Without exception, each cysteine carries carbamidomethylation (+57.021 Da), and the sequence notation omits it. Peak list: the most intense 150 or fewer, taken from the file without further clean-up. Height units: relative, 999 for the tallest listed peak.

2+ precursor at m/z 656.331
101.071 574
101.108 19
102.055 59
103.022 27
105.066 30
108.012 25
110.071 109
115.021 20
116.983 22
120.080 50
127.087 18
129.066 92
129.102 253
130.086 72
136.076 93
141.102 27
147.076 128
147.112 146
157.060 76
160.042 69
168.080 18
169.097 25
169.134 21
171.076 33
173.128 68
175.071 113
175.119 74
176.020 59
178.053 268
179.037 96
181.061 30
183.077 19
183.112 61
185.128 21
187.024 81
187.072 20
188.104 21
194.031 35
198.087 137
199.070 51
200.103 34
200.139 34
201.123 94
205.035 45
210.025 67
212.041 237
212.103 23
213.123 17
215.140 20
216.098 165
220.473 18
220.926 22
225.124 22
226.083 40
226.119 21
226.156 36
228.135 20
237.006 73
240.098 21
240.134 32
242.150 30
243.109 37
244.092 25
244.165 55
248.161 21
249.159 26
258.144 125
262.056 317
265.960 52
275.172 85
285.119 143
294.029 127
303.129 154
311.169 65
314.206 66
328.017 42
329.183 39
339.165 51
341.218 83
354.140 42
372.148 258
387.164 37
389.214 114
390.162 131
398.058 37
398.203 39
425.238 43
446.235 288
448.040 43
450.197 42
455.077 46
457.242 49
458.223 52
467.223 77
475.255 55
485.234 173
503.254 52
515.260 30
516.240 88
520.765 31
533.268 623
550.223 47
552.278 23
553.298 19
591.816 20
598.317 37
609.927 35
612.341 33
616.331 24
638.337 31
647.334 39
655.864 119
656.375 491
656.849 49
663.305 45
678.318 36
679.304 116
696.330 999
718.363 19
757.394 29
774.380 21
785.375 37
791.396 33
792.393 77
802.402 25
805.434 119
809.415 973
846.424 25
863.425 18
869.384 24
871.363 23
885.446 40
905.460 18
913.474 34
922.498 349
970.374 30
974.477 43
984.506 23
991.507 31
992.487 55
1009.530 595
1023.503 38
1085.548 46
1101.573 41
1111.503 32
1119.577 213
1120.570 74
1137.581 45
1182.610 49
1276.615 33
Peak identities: {"696.330": "y6+", "809.415": "y7+", "533.268": "y5+", "1009.530": "y9+", "101.071": "Imm-Q", "922.498": "y8+", "446.235": "y4+", "372.148": "b4-H2O+", "129.102": "y1-H2O+", "1119.577": "y10-H2O+", "485.234": "b5-H2O+", "216.098": "internal SQ", "303.129": "b3+", "147.112": "y1+", "285.119": "b3-H2O+", "198.087": "internal SQ-H2O", "390.162": "b4+", "147.076": "a2+", "258.144": "y2-NH3+", "679.304": "y6-NH3+", "389.214": "y3+", "175.071": "b2+", "201.123": "internal SL", "136.076": "Imm-Y", "516.240": "y5-NH3+", "275.172": "y2+", "792.393": "y7-NH3+", "157.060": "b2-H2O+", "130.086": "y1-NH3+", "173.128": "internal SL-CO", "314.206": "internal SLL", "311.169": "internal QSL-H2O", "183.112": "internal SL-H2O", "1137.581": "y10+", "329.183": "internal QSL", "243.109": "internal NQ", "387.164": "internal SGNQ", "598.317": "b6-H2O+", "678.318": "y6-H2O+", "791.396": "y7-H2O+", "515.260": "y5-H2O+", "616.331": "b6+", "188.104": "internal SQ-CO", "101.108": "Imm-K"}
Assignment: SSQSLLYSGNQK
How sure: firm
Modified residues: none; Chemical formula: C55H90N16O21; Matched intensity: 59%; Bond coverage: 10 of 11; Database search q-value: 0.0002; Protein match: CC49 Fab (Igkv8-30, A2NC20); Location: 45-56; Measured neutral mass: 1310.647 Da

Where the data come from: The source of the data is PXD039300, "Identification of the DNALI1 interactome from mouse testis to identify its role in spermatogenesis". The sample analysed here came from Mus musculus. Enzymatic digestion was performed using trypsin. Processing: isotope clusters collapsed and converted to charge 1; other peaks left as measured.